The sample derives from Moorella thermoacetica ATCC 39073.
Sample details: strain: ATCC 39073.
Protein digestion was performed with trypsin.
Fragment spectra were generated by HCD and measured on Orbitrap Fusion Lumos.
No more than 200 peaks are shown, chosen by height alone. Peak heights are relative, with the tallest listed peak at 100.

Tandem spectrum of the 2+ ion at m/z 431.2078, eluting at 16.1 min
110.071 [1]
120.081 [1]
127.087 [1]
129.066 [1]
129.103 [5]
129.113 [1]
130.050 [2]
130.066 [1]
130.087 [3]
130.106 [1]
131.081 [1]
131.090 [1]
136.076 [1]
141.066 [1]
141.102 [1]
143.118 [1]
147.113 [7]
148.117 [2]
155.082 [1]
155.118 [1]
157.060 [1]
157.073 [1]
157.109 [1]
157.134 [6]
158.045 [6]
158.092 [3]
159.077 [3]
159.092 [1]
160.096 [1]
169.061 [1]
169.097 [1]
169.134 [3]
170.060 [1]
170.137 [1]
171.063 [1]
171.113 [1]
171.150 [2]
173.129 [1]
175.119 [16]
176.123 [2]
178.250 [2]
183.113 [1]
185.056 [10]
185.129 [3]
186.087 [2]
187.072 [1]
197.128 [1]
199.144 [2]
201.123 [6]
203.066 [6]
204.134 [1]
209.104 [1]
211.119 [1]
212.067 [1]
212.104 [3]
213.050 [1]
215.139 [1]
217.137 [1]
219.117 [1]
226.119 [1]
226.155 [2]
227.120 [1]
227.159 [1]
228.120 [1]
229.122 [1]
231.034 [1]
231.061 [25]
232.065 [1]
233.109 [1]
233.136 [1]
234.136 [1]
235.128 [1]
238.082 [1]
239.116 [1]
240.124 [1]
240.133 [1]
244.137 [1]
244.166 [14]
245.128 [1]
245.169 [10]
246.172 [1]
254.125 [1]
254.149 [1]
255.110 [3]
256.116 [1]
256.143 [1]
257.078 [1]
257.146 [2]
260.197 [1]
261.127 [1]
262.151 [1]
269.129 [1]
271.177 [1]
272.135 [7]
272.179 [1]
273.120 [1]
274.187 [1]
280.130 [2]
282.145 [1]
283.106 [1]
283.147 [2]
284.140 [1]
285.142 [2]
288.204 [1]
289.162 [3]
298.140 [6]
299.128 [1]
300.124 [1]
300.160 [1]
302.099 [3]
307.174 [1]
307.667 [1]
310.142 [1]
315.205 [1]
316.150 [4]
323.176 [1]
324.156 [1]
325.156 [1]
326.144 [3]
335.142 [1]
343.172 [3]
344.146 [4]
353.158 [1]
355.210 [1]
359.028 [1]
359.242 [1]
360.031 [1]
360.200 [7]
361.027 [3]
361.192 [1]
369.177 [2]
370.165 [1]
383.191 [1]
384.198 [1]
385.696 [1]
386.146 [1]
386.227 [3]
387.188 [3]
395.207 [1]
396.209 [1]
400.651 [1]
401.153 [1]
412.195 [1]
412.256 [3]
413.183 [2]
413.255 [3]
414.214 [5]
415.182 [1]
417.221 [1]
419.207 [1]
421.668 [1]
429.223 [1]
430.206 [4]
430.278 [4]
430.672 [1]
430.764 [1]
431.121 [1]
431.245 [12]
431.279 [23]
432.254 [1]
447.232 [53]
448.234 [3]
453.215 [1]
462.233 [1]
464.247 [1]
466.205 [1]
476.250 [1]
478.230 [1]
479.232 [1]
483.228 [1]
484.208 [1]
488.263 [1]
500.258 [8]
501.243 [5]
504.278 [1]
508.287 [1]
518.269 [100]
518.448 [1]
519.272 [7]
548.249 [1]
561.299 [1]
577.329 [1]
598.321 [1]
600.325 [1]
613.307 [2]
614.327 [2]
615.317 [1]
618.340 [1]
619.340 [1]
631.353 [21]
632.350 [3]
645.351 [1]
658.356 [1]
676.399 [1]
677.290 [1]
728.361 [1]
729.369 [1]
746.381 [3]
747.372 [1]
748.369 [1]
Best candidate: N(+0.98)DIASANR (confident)
Modifications: deamidation on N1; Share of listed intensity explained: 55%; Bond coverage: 7 of 7; Neutral mass: 860.401 Da
Peak assignments:
* 129.113 = immonium R
* 131.081 = internal AS-28
* 141.066 = internal AS-18
* 157.109 = y1-18
* 157.134 = internal IA-28
* 158.092 = y1-17
* 159.077 = internal AS
* 175.119 = y1
* 176.123 = y1+i
* 185.129 = internal IA
* 186.087 = internal AN
* 203.066 = a2
* 213.050 = b2-18
* 231.061 = b2
* 232.065 = b2+i
* 255.110 = internal SAN-18
* 256.116 = internal SAN-18+i
* 272.135 = y2-17
* 273.120 = internal SAN
* 289.162 = y2
* 307.174 = y6-18^2
* 307.667 = y6-17^2
* 316.150 = a3
* 343.172 = y3-17
* 344.146 = b3
* 360.200 = y3
* 387.188 = a4
* 415.182 = b4
* 429.223 = y4-18
* 447.232 = y4
* 448.234 = y4+i
* 484.208 = b5-18
* 500.258 = y5-18
* 501.243 = y5-17
* 518.269 = y5
* 519.272 = y5+i
* 614.327 = y6-17
* 631.353 = y6
* 746.381 = y7